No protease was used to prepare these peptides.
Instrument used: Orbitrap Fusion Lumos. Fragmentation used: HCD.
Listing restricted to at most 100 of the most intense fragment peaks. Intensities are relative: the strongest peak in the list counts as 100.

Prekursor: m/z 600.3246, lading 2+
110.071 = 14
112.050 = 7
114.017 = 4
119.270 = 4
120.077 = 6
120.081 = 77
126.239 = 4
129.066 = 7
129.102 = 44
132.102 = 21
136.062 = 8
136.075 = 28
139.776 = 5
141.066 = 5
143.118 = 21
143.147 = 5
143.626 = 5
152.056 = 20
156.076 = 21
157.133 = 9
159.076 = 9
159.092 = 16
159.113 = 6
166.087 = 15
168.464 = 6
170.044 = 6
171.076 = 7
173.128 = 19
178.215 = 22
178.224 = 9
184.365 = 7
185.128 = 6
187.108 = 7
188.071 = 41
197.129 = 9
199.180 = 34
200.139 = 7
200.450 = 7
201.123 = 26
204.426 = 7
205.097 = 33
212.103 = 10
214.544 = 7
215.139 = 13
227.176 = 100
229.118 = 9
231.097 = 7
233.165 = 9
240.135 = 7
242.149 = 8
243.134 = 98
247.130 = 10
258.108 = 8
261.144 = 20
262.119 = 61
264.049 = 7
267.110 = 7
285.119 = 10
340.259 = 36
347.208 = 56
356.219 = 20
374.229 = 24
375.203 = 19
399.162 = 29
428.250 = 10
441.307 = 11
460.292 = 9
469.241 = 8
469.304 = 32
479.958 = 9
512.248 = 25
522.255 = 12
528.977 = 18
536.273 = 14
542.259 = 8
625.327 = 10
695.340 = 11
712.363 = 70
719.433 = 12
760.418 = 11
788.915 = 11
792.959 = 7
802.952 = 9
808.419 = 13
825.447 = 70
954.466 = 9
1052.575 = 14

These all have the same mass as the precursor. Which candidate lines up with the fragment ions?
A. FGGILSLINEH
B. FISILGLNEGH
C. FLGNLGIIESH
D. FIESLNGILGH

Answer: A, FGGILSLINEH.

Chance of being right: 0.99
Marked peaks:
110.071	immonium H
120.081	immonium F
156.076	y(1)
205.097	b(2)
262.119	b(3)
267.110	y(2)-H2O
285.119	y(2)
347.208	a(4)
375.203	b(4)
399.162	y(3)
428.250	int SLIN
512.248	y(4)
625.327	y(5)
695.340	y(6)-NH3
712.363	y(6)
808.419	y(7)-NH3
825.447	y(7)
1052.575	y(10)